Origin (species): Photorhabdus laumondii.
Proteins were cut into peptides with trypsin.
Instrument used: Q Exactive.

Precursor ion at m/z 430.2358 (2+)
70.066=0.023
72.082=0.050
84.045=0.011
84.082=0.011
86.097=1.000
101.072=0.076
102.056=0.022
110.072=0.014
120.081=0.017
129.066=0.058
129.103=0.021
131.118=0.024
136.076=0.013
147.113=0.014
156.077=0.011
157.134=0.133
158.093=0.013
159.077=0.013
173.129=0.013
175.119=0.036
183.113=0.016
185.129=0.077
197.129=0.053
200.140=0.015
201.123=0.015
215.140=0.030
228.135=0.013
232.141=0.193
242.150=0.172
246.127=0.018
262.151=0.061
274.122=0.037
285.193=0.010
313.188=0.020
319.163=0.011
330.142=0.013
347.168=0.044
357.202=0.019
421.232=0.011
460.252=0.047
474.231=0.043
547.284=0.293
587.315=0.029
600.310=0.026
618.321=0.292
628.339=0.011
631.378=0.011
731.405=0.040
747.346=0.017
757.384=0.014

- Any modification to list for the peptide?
  Negative.

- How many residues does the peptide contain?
  A total of 9 residues.

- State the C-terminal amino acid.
  Arginine (R).

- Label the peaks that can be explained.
  175.119 = y1 +R, 232.141 = y2 +G, 347.168 = y3 +D, 460.252 = y4 +L, 547.284 = y5 +S, 618.321 = y6 +A, 731.405 = y7 +L, 129.066 = b2 +GA, 242.150 = b3 +L, 313.188 = b4 +A, 158.093 = y1-NH3, 330.142 = y3-NH3, 600.310 = y6-H2O, 357.202 = y7-H2O^2+, 101.072 = a2, 285.193 = a4, 421.232 = prec-H2O^2+, 157.134 = int. AL-CO, 159.077 = int. AS, 173.129 = int. SL-CO, 183.113 = int. SL-H2O, 185.129 = int. AL, 201.123 = int. SL, 86.097 = Imm-L/I

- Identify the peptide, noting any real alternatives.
    GALASLDGR (99%)

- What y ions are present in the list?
  y1, y2, y3, y4, y5, y6 and y7.

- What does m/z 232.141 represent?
  m/z 232.141 represents y2, namely the last 2 residues (GR), charge 1+.

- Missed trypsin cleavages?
  No site was missed.

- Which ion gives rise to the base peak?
  The m/z 86.097 peak is Imm-L/I, meaning the immonium ion of leucine or isoleucine.